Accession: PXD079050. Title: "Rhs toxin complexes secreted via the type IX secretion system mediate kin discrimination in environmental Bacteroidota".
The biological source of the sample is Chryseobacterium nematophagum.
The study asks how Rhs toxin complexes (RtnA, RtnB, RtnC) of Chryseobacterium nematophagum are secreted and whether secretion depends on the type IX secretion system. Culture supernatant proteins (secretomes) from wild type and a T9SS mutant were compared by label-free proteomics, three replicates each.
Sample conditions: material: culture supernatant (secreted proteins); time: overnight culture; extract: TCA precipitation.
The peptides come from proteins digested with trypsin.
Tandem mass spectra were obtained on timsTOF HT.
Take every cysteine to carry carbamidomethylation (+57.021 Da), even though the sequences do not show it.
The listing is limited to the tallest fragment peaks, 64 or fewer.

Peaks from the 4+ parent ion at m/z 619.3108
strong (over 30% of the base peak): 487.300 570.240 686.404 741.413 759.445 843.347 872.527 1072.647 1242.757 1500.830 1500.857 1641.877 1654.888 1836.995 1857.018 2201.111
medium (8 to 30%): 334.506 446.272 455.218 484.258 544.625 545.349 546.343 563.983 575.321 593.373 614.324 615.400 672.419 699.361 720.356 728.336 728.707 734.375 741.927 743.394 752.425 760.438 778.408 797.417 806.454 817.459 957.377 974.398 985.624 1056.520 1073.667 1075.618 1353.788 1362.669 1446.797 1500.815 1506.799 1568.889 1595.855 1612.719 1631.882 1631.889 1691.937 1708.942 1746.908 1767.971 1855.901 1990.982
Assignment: CIPLDEDMEEGISLISGKPSKR, probability 99%
Molecular formula: C104H176N28O37S2; Monoisotopic mass: 2473.2193 Da; Bond coverage: 15 of 21; From protein: Proline--tRNA ligase (proS, A0A3M7TMM7); Taxon: Chryseobacterium nematophagum; Precursor neutral mass: 2473.214 Da
Annotation: 484.26 -> b4, 487.30 -> y4, 544.63 -> y15+++, 570.24 -> PLDED internal, 593.37 -> y11++, 615.40 -> y5, 672.42 -> y6, 686.40 -> y13++, 728.34 -> b6, 734.38 -> y20+++, 741.93 -> y14-H2O++, 759.45 -> y7, 843.35 -> b7, 872.53 -> y8, 974.40 -> b8, 985.62 -> y9, 1072.65 -> y10, 1242.76 -> y12, 1353.79 -> y13-H2O, 1500.83 -> y14, 1631.88 -> y15, 1746.91 -> y16, 1990.98 -> y18, 2201.11 -> y20